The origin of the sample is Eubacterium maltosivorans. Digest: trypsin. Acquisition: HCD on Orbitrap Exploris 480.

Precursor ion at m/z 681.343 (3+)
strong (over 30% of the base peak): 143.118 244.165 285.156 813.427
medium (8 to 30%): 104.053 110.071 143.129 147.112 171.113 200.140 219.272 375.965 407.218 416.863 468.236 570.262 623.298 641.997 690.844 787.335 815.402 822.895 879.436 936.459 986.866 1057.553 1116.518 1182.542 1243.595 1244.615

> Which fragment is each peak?
104.053: imm(M), 110.071: imm(H), 143.118: a2, 147.112: y1, 171.113: b2, 244.165: y2, 285.156: b3, 407.218: y7²⁺, 690.844: y12²⁺, 813.427: y7, 822.895: y14²⁺, 879.436: y15²⁺, 936.459: y16²⁺, 1057.553: y9, 1116.518: b10

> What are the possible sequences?
* GINIYTHGEMLPTHAYPK - 99%

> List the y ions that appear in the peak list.
y1, y2, y7, y9, y12, y14, y15 and y16.

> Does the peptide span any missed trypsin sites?
Zero.